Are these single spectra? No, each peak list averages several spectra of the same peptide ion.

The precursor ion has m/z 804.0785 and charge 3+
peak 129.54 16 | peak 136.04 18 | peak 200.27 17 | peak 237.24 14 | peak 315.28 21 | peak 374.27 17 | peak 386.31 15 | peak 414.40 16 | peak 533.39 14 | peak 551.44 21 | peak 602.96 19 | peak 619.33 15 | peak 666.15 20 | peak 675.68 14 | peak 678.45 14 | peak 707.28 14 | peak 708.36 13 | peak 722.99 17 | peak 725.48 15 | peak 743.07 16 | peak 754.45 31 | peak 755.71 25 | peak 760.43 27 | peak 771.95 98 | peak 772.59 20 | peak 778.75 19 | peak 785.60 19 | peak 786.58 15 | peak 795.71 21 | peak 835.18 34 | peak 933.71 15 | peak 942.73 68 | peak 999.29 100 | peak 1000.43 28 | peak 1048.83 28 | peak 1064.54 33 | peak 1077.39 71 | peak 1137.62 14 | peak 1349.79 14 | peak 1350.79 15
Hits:
1. ASVGVISQLAAGTKDEEPASSAGHK - 0.90
Modifications: none; Formula: C101H168N30O38; Theoretical neutral mass: 2409.2136 Da; Explained intensity: 51%; Residues the ladder does not order: A1-V3, S7-Q8, G12-E17, P18-K25
Annotation: 754.45 -> y8 | 707.28 -> y14++ | 743.07 -> y15++ | 778.75 -> y16++ | 835.18 -> y17++ | 942.73 -> y19++ | 999.29 -> y20++ | 1048.83 -> y21++ | 1077.39 -> y22++ | 315.28 -> b4 | 414.40 -> b5 | 619.33 -> y12-H2O++ | 933.71 -> y19-H2O++ | 725.48 -> b8-NH3 | 1137.62 -> b13-H2O | 386.31 -> a5 | 755.71 -> b16-H2O++ or b24+++

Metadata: The sample was taken from Zea mays. The fragments were produced by HCD. Fragment masses are of low resolution, good to about 0.5 m/z.